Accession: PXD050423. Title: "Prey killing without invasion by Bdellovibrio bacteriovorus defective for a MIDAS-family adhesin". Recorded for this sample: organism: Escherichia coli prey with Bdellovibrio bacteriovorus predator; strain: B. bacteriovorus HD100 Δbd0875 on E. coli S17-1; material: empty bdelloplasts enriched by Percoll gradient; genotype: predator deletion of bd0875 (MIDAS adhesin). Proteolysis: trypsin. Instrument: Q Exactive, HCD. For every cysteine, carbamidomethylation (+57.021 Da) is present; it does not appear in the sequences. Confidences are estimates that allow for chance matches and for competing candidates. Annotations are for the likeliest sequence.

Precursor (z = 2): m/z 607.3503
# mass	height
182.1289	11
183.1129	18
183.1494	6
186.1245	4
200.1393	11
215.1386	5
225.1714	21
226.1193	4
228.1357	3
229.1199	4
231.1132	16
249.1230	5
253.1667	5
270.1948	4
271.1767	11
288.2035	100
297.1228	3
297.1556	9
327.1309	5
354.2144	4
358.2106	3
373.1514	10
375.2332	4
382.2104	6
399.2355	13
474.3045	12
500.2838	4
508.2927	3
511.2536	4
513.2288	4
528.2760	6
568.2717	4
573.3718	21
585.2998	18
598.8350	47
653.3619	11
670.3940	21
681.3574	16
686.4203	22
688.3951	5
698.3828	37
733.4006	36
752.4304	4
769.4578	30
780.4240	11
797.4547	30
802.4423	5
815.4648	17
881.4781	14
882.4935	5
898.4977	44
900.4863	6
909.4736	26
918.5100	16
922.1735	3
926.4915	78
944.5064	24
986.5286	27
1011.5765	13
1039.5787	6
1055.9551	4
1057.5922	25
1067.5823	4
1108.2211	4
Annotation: 288.2035 y2, 926.4915 b8, 598.8350 parent-NH3^2, 898.4977 a8, 698.3828 b6, 797.4547 b7, 769.4578 a7, 909.4736 b8-NH3, 1057.5922 y9, 944.5064 y8, 686.4203 y6, 670.3940 a6, 585.2998 b5, 815.4648 y7, 681.3574 b6-NH3, 399.2355 b3, 271.1767 y2-NH3, 780.4240 b7-NH3, 528.2760 b4, 1039.5787 b9, 382.2104 b3-NH3, 253.1667 b2-NH3, 229.1199 int. VE, 500.2838 a4, 568.2717 b5-NH3, 270.1948 b2, 511.2536 b4-NH3
Possible identities:
* RLEEGLVELR (prob. 99%)
Chemical formula: C52H92N16O17 | Matched intensity: 64% | Bond coverage: 9 of 9 | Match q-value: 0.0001 | Observed mass: 1212.686 Da